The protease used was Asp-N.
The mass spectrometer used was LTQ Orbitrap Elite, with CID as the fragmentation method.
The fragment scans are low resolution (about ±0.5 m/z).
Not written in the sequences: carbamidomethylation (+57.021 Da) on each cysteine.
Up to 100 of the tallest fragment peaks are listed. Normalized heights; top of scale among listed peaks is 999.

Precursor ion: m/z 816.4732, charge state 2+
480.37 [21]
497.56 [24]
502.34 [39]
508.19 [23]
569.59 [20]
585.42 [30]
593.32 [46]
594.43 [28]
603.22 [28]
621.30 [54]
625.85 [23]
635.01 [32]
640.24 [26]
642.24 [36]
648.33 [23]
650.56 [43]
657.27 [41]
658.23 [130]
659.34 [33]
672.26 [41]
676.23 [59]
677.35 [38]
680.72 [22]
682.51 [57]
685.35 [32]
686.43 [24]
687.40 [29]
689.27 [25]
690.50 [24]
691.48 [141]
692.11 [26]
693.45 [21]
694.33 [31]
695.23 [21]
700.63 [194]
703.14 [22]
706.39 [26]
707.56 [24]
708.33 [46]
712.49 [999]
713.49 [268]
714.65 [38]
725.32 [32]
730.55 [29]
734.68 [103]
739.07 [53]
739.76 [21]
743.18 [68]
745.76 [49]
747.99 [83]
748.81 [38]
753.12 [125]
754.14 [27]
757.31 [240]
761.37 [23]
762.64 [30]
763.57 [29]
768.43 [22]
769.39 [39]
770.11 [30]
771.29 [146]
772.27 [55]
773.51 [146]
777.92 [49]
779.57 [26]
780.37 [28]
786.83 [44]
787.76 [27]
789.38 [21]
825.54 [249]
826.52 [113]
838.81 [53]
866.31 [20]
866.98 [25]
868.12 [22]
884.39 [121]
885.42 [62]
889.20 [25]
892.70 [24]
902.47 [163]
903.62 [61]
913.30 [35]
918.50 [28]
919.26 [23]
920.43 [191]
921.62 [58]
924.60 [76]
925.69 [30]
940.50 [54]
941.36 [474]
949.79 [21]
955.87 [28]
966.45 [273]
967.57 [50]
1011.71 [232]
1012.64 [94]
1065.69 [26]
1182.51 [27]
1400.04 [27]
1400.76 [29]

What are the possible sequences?
DFSTGISVIPIRLLT
Estimated probability: 99%

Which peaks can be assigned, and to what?
712.49,y6
713.49,y6 13C
825.54,y7
1011.71,y9
700.63,b13 2+
920.43,b9
902.47,b9-H2O
826.52,y7 13C
1012.64,y9 13C
924.60,y8
903.62,b9-H2O 13C
921.62,b9 13C
621.30,b6
593.32,a6
708.33,b7
502.34,y4
925.69,y8 13C
603.22,b6-H2O
508.19,b5
789.38,b8-H2O

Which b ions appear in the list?
b5, b6, b7, b9 and b13.

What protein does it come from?
Rpb7-binding protein seb1 (seb1, Q9UTE3), residues 486 to 500.

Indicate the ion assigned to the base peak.
The signal at m/z 712.49 is annotated y6: the last 6 residues (PIRLLT), charge 1+.